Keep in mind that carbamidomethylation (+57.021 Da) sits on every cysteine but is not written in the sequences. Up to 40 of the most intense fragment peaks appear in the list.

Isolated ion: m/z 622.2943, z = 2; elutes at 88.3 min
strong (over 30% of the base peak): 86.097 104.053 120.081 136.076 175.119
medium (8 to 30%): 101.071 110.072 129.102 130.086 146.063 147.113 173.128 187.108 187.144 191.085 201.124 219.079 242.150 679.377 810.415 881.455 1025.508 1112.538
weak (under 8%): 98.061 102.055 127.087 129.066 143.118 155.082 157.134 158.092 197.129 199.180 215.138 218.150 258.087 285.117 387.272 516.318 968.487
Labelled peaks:
| m/z | ion |
|---|---|
| 86.097 | L/I immonium |
| 101.071 | internal-AG-CO |
| 102.055 | E immonium |
| 104.053 | M immonium |
| 129.066 | internal-AG |
| 136.076 | Y immonium |
| 155.082 | b2-CH4SO |
| 158.092 | y1-NH3 |
| 175.119 | y1 |
| 191.085 | a2 |
| 219.079 | b2 |
| 387.272 | y3 |
| 516.318 | y4 |
| 679.377 | y5 |
| 968.487 | y8 |
| 1025.508 | y9 |
Top hit: M(+15.99)AGAAM(+15.99)YELVR
Confidence: 99%
Bonds covered: 6 of 10
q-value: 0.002
Precursor neutral mass: 1242.574 Da

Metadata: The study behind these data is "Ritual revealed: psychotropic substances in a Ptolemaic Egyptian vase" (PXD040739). Experimental condition: material: archaeological vase residue (pulverized pottery); extract: SDS digest with trypsin (S-Trap). Digestion was done with trypsin. Instrument: Q Exactive Plus (fragmentation by HCD).